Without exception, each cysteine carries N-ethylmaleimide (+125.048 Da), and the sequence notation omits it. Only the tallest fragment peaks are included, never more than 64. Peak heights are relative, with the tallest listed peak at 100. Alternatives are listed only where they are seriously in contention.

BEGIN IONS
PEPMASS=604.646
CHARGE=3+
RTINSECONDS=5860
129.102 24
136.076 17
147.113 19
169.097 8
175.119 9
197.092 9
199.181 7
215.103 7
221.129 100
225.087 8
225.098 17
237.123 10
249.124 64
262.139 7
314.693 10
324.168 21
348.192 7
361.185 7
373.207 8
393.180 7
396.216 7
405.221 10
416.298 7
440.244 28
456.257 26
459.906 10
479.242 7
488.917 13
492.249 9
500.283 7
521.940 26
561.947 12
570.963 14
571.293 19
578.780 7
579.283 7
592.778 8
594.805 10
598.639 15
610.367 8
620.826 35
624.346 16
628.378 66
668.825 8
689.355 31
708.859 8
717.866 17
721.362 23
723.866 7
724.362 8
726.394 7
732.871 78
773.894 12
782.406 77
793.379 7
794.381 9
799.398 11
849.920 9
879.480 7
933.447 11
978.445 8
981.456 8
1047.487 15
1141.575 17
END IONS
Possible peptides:
* TFVSHVFDNHPDRLK	99%
Mods: none
Elemental formula: C82H122N24O23
Intensity explained: 69%
Bond coverage: 11 of 14
From protein: Ubiquitin conjugation factor E4 A (Ube4A, Q9U4F8)
Protein positions: 631-645
Organism: Drosophila melanogaster
Neutral mass: 1810.916 Da
Order not shown by the fragments: F7-D8, P11-D12, R13-L14
Assignments: a2 = 221.129 | y12++ = 732.871 | y13++ = 782.406 | y5 = 628.378 | b2 = 249.124 | y10++ = 620.826 | y11++ = 689.355 | y7++ = 440.244 | y13+++ = 521.940 | y1-H2O = 129.102 | internal-VSH = 324.168 | y9++ = 571.293 | y1 = 147.113 | y9 = 1141.575 | internal-SH = 225.098 | b9 = 1047.487 | precursor-H2O+++ = 598.639 | y14+++ = 570.963 | y12+++ = 488.917 | y13-NH3++ = 773.894 | b8 = 933.447 | y5++ = 314.693 | b10++ = 592.778 | y12-NH3++ = 724.362 | y5-H2O = 610.367 | y12-H2O++ = 723.866 | b3 = 348.192 | y7 = 879.480 | y3 = 416.298

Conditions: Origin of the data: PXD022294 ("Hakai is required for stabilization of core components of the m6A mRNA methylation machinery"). Origin (species): Drosophila melanogaster. The sample: strain: S2R+; material: cells; genotype: control knockdown (lacZ dsRNA). Proteins were proteolysed with trypsin. The instrument in this experiment was Q Exactive Plus; ions were fragmented by HCD.